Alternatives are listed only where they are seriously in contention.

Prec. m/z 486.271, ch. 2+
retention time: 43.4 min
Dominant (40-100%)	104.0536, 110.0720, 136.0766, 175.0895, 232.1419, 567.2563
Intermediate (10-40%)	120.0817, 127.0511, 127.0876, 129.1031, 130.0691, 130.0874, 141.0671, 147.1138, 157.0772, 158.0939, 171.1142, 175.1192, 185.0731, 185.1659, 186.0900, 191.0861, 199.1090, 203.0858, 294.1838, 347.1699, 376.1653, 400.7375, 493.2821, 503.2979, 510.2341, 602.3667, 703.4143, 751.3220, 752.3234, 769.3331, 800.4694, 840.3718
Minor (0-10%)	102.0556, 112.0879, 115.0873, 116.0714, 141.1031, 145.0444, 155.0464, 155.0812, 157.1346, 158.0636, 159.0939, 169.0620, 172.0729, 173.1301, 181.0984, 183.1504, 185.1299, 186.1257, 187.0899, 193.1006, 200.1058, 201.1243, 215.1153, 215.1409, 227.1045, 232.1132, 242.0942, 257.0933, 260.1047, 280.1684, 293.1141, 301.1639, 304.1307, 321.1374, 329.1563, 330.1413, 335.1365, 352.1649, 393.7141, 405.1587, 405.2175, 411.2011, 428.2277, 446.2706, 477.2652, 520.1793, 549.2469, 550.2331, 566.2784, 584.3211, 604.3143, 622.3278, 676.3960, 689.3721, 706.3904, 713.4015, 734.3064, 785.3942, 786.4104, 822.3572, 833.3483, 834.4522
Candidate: GNPTVGLASR
Match confidence: 90%
Explained intensity: 15% | Cleavages seen: 6 of 9 | Source protein: Cystathionine beta-synthase (A0A8R2R3R1) | Protein's organism: Bombyx mori | Neutral mass: 970.527 Da | Residues whose order the peaks leave open: G1-N2, L7-S9
Identified fragments:
ion	m/z
imm(R-NH3)	112.0879
b2-NH3	155.0464
y1-NH3	158.0939
b2	172.0729
y1	175.1192
b4-H2O	352.1649
y8^2+	400.7375
y4	446.2706
precursor-H2O^2+	477.2652
y5	503.2979
y6	602.3667
b7-NH3	622.3278
y7	703.4143
y8	800.4694

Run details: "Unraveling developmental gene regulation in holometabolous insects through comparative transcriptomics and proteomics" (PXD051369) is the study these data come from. The analysed material came from Bombyx mori. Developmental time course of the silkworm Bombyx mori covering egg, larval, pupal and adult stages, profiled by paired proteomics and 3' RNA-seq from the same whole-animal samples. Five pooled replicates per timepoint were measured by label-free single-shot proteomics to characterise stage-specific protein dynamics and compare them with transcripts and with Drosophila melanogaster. Sample conditions: material: whole animal; time: egg, freshly laid (white); stage: egg. Digest: trypsin. Spectra from Orbitrap Exploris 480, fragmentation method HCD.